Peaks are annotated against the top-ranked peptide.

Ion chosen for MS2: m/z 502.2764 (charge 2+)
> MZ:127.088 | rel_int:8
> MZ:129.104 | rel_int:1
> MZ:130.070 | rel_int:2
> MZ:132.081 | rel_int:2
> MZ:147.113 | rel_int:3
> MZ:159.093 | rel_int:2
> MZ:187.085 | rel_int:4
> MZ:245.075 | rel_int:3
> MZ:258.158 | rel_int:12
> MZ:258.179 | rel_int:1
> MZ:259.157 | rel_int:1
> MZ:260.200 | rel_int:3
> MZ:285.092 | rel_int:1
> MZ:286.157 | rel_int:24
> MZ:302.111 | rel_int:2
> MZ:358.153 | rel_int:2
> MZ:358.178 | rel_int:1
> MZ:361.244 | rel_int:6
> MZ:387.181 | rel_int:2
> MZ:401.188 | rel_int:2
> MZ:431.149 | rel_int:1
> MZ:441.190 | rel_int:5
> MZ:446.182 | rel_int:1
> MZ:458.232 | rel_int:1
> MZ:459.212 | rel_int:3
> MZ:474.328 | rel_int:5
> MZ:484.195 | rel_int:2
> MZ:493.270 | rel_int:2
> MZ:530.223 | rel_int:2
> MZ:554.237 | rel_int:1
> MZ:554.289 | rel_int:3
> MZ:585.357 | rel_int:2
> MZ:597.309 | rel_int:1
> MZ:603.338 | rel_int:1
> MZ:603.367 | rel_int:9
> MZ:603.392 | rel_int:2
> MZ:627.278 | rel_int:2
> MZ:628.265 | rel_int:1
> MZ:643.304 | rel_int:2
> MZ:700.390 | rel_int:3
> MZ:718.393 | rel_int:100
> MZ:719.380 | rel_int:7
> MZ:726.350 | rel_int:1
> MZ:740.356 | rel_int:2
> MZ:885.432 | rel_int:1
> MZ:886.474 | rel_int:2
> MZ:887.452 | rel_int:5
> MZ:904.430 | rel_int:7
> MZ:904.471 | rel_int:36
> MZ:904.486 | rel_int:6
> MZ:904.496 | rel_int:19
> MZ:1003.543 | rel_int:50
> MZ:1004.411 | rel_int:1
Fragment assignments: 718.393: y6 | 1003.543: precursor | 904.471: y7 | 286.157: b2 | 258.158: a2 | 603.367: y5 | 361.244: y3 | 887.452: y7-NH3 | 474.328: y4 | 700.390: y6-H2O | 260.200: y2 | 245.075: int(DE) | 147.113: y1 | 886.474: y7-H2O | 401.188: b3 | 302.111: int(WD) | 493.270: precursor-H2O 2+ | 159.093: imm. W | 585.357: y5-H2O | 643.304: b5 | 530.223: b4 | 129.104: y1-H2O | 726.350: b6-H2O
Top candidate: VWDELTIK
Estimated probability: 99%
Not ruled out: none
Modified residues: none
Formula: C47H74N10O14
Theoretical neutral mass: 1002.5386 Da
Precursor mass error: -0.3 ppm
Matched intensity: 75%
Cleavages seen: 7 of 7
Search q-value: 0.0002
Precursor neutral mass: 1002.538 Da
Order taken from the database: none

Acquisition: Species sampled: Fasciola hepatica. Sample details: material: extracellular vesicles from excretory-secretory products; time: adult stage, 5 h culture; extract: gravity flow dialysis isolation. Proteolysis: trypsin.